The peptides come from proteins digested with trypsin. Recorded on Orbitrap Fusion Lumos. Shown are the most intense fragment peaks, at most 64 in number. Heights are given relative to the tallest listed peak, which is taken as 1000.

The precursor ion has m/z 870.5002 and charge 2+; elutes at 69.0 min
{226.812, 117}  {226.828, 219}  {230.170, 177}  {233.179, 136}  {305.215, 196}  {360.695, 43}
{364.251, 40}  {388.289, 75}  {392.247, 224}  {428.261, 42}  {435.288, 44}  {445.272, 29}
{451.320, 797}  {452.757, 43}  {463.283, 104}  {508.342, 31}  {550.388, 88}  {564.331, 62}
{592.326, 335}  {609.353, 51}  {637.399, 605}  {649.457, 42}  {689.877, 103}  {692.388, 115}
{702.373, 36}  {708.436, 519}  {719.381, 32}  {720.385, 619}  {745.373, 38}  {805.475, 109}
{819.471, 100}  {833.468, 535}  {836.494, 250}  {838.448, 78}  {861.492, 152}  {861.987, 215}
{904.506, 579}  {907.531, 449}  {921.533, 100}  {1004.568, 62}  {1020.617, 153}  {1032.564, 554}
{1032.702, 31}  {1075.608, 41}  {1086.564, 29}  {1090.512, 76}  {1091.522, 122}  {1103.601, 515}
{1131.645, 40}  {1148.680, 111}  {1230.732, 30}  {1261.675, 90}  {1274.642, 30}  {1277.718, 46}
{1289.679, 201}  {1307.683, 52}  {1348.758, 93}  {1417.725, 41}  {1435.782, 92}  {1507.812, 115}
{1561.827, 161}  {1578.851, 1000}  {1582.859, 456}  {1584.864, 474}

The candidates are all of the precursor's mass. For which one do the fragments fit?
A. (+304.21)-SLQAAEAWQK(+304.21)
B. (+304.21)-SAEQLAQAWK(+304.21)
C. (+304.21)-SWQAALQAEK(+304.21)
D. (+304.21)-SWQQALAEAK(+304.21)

B, (+304.21)-SAEQLAQAWK(+304.21).

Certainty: 99%
Identified fragments: [(451.32, "y(1)"), (637.40, "y(2)"), (708.44, "y(3)"), (836.49, "y(4)"), (907.53, "y(5)"), (1020.62, "y(6)"), (1148.68, "y(7)"), (1277.72, "y(8)"), (1348.76, "y(9)"), (392.25, "b(1)"), (463.28, "b(2)"), (592.33, "b(3)"), (720.39, "b(4)"), (833.47, "b(5)"), (904.51, "b(6)"), (1032.56, "b(7)"), (1103.60, "b(8)"), (1289.68, "b(9)"), (819.47, "y(4)-NH3"), (1131.65, "y(7)-NH3"), (445.27, "b(2)-H2O"), (702.37, "b(4)-H2O"), (364.25, "a(1)"), (435.29, "a(2)"), (564.33, "a(3)"), (692.39, "a(4)"), (805.48, "a(5)"), (1004.57, "a(7)"), (1075.61, "a(8)"), (861.49, "precursor-H2O(2+)"), (861.99, "precursor-NH3(2+)"), (305.22, "intact tag")]